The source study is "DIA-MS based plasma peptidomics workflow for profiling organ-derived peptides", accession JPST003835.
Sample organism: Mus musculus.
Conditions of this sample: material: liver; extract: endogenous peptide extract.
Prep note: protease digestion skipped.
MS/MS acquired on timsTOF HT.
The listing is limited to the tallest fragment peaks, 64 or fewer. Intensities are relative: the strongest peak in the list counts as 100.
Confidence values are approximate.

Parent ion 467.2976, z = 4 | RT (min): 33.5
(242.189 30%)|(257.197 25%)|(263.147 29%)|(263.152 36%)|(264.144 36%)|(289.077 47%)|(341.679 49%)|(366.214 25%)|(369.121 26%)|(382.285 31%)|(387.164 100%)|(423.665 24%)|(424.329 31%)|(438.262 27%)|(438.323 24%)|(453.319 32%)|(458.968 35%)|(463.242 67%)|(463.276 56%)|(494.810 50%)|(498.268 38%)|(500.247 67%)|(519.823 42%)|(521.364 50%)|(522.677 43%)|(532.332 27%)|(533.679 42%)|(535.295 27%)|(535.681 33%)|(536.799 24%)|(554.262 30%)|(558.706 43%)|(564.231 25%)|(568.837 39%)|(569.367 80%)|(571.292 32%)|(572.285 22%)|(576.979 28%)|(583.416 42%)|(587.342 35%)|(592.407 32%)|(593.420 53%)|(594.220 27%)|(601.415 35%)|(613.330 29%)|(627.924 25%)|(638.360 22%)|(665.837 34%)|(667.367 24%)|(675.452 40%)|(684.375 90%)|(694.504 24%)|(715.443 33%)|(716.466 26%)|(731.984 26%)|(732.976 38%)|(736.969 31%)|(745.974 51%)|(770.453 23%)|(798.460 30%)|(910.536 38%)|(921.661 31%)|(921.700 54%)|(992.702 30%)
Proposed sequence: LDRDIALLKLKKPVPF
ID confidence: good, 90%
Theoretical neutral mass: 1865.1502 Da; Intensity explained: 16%; Bond coverage: 6 of 15; Organism: Mus musculus; Precursor neutral mass: 1865.161 Da; Order not fixed by the main ion series: L1-D4, K11-F16
Peaks accounted for: {"715.443": "y6", "500.247": "b4", "613.330": "b5", "684.375": "b6", "910.536": "b8", "519.823": "b9++", "675.452": "y12-NH3++", "732.976": "y13-NH3++"}